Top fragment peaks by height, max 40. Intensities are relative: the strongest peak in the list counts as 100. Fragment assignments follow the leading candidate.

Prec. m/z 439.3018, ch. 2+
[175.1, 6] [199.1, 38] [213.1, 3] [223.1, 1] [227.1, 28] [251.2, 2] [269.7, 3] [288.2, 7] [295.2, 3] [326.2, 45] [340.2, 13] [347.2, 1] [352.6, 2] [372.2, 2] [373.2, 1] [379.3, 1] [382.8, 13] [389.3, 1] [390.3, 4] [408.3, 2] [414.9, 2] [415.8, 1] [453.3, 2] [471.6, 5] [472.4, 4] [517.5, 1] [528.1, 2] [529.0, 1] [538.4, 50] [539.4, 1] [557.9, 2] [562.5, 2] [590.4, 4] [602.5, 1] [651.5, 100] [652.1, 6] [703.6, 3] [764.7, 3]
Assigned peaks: y1 +R (175.1); y2 +L (288.2); y4 +LH (538.4); y4²⁺ (269.7); y5 +I (651.5); y5²⁺ (326.2); y6²⁺ +I (382.8); b2 +LI (227.1); b3 +I (340.2); b5 +LH (590.4); b6 +L (703.6); y3-NH3 (408.3); a2 (199.1); y4 iso1 (539.4)
Putative IDs: {"LIILHLR": "confident, 99%"}
Calculated monoisotopic mass: 876.5909 Da
Intensity explained: 86%
Cleavages seen: 5 of 6
Precursor neutral mass: 876.589 Da
Order taken from the database: L4-H5

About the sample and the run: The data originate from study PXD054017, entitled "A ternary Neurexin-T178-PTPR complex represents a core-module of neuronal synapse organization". The study's record names Mus musculus and Rattus norvegicus. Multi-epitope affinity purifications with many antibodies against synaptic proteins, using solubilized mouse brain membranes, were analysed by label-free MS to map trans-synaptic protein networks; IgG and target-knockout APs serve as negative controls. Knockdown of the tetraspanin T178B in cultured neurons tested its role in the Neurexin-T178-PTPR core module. Sample conditions: material: brain membrane fraction; treatment: affinity purification with anti-NRX1-3; method: Orbitrap Elite, CID top10. Proteins were digested with trypsin. Method used for fragmentation: CID. Fragment masses are of low resolution, good to about 0.5 m/z.